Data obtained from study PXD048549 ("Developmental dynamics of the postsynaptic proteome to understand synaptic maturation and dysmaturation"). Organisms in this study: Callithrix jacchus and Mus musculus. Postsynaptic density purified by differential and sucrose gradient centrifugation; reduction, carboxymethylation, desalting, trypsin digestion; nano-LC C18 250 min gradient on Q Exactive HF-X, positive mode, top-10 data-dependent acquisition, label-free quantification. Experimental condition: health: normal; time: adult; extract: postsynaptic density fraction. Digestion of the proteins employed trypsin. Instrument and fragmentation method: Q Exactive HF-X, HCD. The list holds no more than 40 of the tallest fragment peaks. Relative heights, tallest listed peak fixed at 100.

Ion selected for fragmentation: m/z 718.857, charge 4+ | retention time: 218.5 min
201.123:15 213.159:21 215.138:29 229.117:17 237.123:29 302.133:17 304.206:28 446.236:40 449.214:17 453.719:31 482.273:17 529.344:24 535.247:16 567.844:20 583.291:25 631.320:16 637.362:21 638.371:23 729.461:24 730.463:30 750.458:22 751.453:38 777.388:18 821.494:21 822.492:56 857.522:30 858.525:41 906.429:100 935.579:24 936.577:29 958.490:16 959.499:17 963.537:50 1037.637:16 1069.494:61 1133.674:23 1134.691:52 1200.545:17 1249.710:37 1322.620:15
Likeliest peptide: ELALGHNNLGDMGIAELC[Carboxymethyl]PGLLHPSSR (60%) / other (40%)
Measured neutral mass: 2871.399 Da
What each peak is: 963.537 y(9), 446.236 y(4), 215.138 a(2), 583.291 y(5), 482.273 y(9)++, 1322.620 b(13)